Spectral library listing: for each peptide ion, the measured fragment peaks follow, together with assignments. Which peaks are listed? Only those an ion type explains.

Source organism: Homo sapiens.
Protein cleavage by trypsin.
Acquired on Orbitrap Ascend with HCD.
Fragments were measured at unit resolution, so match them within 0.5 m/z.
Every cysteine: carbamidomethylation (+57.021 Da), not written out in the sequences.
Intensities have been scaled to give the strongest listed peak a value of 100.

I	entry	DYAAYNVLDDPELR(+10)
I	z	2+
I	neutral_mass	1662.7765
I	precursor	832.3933
idx M/Z INTENSITY Ion
1 185.1 19 y1
2 251.1 37 a2
3 279.1 28 b2
4 298.2 17 y2
5 350.1 42 b3
6 421.1 18 b4
7 506.2 5 y4-H2O
8 524.3 100 y4
9 584.1 5 b5
10 639.4 18 y5
11 754.5 21 y6
12 797.4 9 b7
13 867.5 47 y7
14 966.6 22 y8
15 1063.6 7 y9-NH3
16 1080.6 36 y9
17 1081.5 8 y9 iso1
18 1243.7 29 y10
19 1314.7 13 y11
20 1385.7 6 y12
Probability: 99%